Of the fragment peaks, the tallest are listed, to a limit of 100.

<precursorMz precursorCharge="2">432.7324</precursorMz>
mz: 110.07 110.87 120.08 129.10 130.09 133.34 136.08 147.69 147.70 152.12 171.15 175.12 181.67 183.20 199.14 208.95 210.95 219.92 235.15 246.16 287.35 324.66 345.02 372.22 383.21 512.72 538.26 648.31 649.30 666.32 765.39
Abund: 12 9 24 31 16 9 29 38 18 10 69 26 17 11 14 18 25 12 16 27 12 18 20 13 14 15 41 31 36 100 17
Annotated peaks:
136.08,Y immonium
171.15,a2
175.12,y1
199.14,b2
246.16,y2
324.66,y5-H2O++
538.26,y4
648.31,y5-H2O
649.30,y5-NH3
666.32,y5
765.39,y6
Candidates, best first:
1) VVQYEAR, high, 99%
Modifications: none
Calculated monoisotopic mass: 863.4501 Da
Share of listed intensity explained: 55%
Cleavages seen: 5 of 6
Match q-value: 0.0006
Protein match: DNA-directed RNA polymerases II, IV and V subunit 12 (NRPB12, Q9FLM8)
Protein positions: 45-51
Taxon: Arabidopsis thaliana
Order not fixed by the main ion series: Y4-E5

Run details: Species: Arabidopsis thaliana. Recorded for this sample: material: leaf; extract: anti-GFP immunoprecipitate, on-bead tryptic digest. Cleaved with trypsin. The mass spectrometer used for acquisition was LTQ Orbitrap.